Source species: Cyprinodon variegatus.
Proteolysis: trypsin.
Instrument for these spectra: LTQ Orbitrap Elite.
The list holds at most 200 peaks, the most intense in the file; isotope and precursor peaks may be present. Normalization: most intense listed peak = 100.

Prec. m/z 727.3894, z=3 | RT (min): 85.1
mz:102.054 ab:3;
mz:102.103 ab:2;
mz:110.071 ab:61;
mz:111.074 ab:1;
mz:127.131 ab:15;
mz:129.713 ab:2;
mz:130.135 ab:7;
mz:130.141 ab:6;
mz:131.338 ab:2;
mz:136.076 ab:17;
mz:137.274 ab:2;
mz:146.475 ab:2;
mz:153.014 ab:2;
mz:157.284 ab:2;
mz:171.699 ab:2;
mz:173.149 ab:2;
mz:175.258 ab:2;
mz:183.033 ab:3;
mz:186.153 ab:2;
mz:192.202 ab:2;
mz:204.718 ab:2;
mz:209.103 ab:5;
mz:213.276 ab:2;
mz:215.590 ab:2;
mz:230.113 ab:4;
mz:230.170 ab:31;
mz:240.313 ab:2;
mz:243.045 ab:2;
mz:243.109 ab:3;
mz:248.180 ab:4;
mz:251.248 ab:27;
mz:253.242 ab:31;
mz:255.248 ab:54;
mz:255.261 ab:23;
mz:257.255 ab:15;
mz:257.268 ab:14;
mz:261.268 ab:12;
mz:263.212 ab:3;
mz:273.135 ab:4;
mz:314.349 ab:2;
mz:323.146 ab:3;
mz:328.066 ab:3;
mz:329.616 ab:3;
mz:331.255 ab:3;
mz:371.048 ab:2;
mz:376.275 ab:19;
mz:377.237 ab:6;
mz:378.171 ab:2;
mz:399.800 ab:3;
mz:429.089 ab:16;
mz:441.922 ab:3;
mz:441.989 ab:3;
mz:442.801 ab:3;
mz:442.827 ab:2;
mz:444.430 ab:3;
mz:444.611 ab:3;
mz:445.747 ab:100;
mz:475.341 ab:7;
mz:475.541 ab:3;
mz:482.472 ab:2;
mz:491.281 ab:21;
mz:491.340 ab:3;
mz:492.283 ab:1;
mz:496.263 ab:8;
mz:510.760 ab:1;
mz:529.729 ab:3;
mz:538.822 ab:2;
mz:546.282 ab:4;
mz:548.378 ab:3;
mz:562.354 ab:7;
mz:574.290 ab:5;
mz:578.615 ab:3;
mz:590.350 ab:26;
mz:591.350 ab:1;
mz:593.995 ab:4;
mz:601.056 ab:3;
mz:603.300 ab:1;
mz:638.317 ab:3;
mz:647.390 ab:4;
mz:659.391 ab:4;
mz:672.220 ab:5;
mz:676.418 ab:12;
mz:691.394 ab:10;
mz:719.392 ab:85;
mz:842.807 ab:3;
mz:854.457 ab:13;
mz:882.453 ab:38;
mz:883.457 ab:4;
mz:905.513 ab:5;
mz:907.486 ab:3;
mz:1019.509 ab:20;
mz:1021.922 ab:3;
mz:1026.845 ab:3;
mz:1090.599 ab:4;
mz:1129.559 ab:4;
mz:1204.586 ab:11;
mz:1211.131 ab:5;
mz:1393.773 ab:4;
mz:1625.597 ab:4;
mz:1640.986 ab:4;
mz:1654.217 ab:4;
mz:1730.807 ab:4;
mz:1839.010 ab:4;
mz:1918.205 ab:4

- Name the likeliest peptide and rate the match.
  (tmt)-FNVEYHAGGATQNSVK(tmt) (confidence 0.99)

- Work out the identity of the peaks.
  y1 376.275
y2 475.341
y4 676.418
y6 905.513
y9 1090.599
b1 377.237
b2 491.281
b3 590.350
b4 719.392
b5 882.453
b6 1019.509
b8(2+) 574.290
b9 1204.586
b10(2+) 638.317
y4-NH3 659.391
b8-H2O 1129.559
a3 562.354
a4 691.394
a5 854.457
int. GAT 230.113
int. HAGG 323.146
imm(E) 102.054
imm(H) 110.071
imm(Y) 136.076
intact tag 230.170
reporter 127.131
reporter 130.135
reporter 130.141
imm(H)+i 111.074
b2+i 492.283
b3+i 591.350
b5+i 883.457

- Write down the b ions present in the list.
  b1, b2, b3, b4, b5, b6, b8, b9 and b10.

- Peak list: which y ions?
  y1, y2, y4, y6 and y9.

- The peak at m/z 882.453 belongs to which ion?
  That peak, m/z 882.453, is b5: the first 5 residues (FNVEY), charge 1+.

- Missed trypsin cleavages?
  It has none.